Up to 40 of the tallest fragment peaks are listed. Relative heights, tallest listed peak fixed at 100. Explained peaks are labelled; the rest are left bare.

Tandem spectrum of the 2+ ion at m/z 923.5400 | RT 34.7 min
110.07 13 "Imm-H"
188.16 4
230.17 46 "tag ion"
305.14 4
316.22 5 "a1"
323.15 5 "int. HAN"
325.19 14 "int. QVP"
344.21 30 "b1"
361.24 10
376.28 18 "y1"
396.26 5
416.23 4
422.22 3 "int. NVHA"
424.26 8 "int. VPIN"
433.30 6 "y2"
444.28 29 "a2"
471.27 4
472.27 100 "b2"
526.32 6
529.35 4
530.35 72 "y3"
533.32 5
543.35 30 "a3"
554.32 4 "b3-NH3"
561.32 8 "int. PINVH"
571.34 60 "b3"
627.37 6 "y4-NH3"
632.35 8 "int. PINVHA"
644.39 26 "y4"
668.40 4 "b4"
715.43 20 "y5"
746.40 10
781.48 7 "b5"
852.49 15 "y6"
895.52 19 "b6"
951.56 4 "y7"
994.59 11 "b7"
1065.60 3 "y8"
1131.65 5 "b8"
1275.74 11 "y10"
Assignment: [TMT6plex]-NQVPINVHANPGK[TMT6plex] (prob. 99%)
Mods: a TMT 6/10/11-plex tag on the N-terminus and a TMT 6/10/11-plex tag on K13
Precursor mass error: +1.5 ppm
Bond coverage: 12 of 12
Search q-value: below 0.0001
Protein: Myomesin-1 (Myom1, Q62234)
Protein positions: 294-306
Order not fixed by the main ion series: none

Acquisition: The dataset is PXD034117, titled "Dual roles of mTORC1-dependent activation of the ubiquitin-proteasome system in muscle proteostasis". Organism(s): Mus musculus. Conditions of this sample: material: skeletal muscle. The peptides result from digestion with trypsin. The instrument used was Q Exactive HF.